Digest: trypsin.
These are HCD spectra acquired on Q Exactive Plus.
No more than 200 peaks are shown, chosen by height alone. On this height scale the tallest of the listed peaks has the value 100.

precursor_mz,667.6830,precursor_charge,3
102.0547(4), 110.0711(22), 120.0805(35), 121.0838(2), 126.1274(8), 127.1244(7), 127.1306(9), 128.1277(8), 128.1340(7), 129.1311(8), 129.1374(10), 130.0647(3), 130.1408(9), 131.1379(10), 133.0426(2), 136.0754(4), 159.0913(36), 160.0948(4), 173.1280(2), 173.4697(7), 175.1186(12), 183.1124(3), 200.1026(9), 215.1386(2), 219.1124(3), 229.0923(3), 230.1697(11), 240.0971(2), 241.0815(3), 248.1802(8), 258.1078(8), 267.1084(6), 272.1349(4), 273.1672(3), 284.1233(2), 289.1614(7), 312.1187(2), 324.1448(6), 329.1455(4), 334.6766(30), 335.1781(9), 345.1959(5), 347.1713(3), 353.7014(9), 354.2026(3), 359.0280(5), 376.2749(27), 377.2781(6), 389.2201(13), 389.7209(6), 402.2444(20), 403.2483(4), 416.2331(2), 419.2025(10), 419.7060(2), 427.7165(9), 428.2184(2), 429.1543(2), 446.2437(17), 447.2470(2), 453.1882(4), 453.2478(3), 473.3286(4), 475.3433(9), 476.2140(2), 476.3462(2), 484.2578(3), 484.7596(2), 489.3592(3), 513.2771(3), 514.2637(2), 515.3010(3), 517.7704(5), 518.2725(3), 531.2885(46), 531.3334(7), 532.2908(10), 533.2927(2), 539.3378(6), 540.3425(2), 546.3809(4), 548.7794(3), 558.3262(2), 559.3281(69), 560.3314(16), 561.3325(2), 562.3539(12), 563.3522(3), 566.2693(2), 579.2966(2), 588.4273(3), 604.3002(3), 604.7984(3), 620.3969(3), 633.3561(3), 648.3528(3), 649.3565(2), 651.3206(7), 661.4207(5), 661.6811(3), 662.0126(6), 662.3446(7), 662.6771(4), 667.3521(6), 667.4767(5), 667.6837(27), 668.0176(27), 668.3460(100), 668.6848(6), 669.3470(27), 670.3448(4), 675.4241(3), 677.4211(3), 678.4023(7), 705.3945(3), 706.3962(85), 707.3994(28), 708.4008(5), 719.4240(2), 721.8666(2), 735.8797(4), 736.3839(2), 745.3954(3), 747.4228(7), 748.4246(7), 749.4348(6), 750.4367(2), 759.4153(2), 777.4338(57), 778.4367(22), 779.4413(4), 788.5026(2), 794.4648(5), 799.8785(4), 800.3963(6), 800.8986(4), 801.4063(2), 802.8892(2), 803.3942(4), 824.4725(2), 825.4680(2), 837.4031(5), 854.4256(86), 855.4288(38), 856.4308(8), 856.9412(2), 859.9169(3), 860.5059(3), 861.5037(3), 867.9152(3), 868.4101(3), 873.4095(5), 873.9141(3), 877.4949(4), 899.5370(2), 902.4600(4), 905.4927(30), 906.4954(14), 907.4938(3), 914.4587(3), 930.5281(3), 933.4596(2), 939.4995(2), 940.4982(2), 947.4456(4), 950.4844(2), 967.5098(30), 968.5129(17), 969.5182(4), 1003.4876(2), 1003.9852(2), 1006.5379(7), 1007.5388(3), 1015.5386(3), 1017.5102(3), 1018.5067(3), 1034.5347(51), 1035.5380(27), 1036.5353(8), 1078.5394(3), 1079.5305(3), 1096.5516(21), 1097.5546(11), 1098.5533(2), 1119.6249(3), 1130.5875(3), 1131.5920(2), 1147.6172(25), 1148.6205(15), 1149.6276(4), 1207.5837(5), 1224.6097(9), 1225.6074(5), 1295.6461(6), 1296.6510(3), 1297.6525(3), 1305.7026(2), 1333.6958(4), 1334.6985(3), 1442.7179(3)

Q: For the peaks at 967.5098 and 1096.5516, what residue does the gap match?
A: A gap of 129.0418 fits glutamate (E), residue mass 129.0426.

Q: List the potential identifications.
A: [+229.1629]-DTIFAQELWHEINR (prob. 0.99)

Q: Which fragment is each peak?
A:
175.1186 → y1
289.1614 → y2
402.2444 → y3
531.2885 → y4
334.6766 → y5(2+)
854.4256 → y6
427.7165 → y6(2+)
967.5098 → y7
484.2578 → y7(2+)
1096.5516 → y8
548.7794 → y8(2+)
1224.6097 → y9
1295.6461 → y10
1442.7179 → y11
721.8666 → y11(2+)
345.1959 → b1
446.2437 → b2
559.3281 → b3
706.3962 → b4
777.4338 → b5
905.4927 → b6
1034.5347 → b7
1147.6172 → b8
1333.6958 → b9
735.8797 → b10(2+)
800.3963 → b11(2+)
272.1349 → y2-NH3
513.2771 → y4-H2O
514.2637 → y4-NH3
651.3206 → y5-NH3
837.4031 → y6-NH3
419.2025 → y6-NH3(2+)
950.4844 → y7-NH3
1078.5394 → y8-H2O
1207.5837 → y9-NH3
604.3002 → y9-NH3(2+)
759.4153 → b5-H2O
1017.5102 → b7-NH3
1130.5875 → b8-NH3
531.3334 → a3
678.4023 → a4
749.4348 → a5
877.4949 → a6
1006.5379 → a7
1119.6249 → a8
1305.7026 → a9
661.6811 → prec-H2O(3+)
662.0126 → prec-NH3(3+)
667.6837 → prec(3+)
200.1026 → int(AQ)
215.1386 → int(TI)
219.1124 → int(FA)
240.0971 → int(QE-H2O)
258.1078 → int(QE)
267.1084 → int(HE)
324.1448 → int(WH)
329.1455 → int(AQE)
347.1713 → int(FAQ)
453.1882 → int(WHE)
476.2140 → int(FAQE)
566.2693 → int(ELWH)
102.0547 → imm. E
110.0711 → imm. H
120.0805 → imm. F
159.0913 → imm. W
230.1697 → tag ion
126.1274 → tag reporter
127.1244 → tag reporter
127.1306 → tag reporter
128.1277 → tag reporter
128.1340 → tag reporter
129.1311 → tag reporter
129.1374 → tag reporter
130.1408 → tag reporter
131.1379 → tag reporter
121.0838 → imm. F+i
160.0948 → imm. W+i
335.1781 → y5(2+)+i
403.2483 → y3+i
419.7060 → y6-NH3(2+)+i
428.2184 → y6(2+)+i
447.2470 → b2+i
484.7596 → y7(2+)+i
532.2908 → y4+i
533.2927 → y4+2i
560.3314 → b3+i
561.3325 → b3+2i
604.7984 → y9-NH3(2+)+i
662.3446 → prec-NH3(3+)+i
662.6771 → prec-NH3(3+)+2i
668.0176 → prec(3+)+i
707.3994 → b4+i
708.4008 → b4+2i
736.3839 → b10(2+)+i
750.4367 → a5+i
778.4367 → b5+i
779.4413 → b5+2i
800.8986 → b11(2+)+i
801.4063 → b11(2+)+2i
855.4288 → y6+i
856.4308 → y6+2i
906.4954 → b6+i
907.4938 → b6+2i
968.5129 → y7+i
969.5182 → y7+2i
1007.5388 → a7+i
1018.5067 → b7-NH3+i
1035.5380 → b7+i
1036.5353 → b7+2i
1097.5546 → y8+i
1098.5533 → y8+2i
1131.5920 → b8-NH3+i
1148.6205 → b8+i
1149.6276 → b8+2i
1225.6074 → y9+i
1296.6510 → y10+i
1297.6525 → y10+2i
1334.6985 → b9+i